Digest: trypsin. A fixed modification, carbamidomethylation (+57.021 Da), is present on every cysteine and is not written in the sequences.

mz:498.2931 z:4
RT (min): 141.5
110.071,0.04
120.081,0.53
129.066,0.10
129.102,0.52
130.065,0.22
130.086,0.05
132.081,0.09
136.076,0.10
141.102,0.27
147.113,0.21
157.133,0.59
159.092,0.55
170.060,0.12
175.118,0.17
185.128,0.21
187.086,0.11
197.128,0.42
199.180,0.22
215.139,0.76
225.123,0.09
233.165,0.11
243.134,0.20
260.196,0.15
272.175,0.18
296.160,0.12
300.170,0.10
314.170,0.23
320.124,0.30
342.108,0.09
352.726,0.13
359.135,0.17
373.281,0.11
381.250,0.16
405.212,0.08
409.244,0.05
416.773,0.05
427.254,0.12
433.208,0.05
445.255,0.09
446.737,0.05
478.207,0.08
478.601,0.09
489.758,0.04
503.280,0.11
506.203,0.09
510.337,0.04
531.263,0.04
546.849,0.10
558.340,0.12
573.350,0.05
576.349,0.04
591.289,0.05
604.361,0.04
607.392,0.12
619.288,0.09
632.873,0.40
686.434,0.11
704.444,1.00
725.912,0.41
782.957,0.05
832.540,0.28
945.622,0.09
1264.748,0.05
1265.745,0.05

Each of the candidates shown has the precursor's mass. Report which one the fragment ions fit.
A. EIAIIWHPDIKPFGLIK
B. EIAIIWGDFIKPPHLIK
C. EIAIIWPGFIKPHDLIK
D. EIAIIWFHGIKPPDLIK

B, peptide EIAIIWGDFIKPPHLIK. The counts of b and y ions that match are 9 for A, 18 for B, 9 for C and 9 for D.

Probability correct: 99%
Interpreted peaks: immonium H = 110.071; immonium F = 120.081; y1-H2O = 129.102; y1-NH3 = 130.086; y1 = 147.113; internal IA-CO = 157.133; immonium W = 159.092; internal IA = 185.128; a2 = 215.139; b2-H2O = 225.123; b2 = 243.134; y2 = 260.196; internal IW-CO = 272.175; b3-H2O = 296.160; internal IW = 300.170; b3 = 314.170; internal GDF = 320.124; y6^2+ = 352.726; internal WGD = 359.135; y3 = 373.281; b4-H2O = 409.244; y7^2+ = 416.773; b4 = 427.254; internal GDFI = 433.208; internal PPHL = 445.255; internal WGDF = 506.203; y4 = 510.337; y9^2+ = 546.849; internal PPHLI = 558.340; y10^2+ = 604.361; y5 = 607.392; y11^2+ = 632.873; y6 = 704.444; y12^2+ = 725.912; y7 = 832.540; y8 = 945.622; y11 = 1264.748; y11 isotope = 1265.745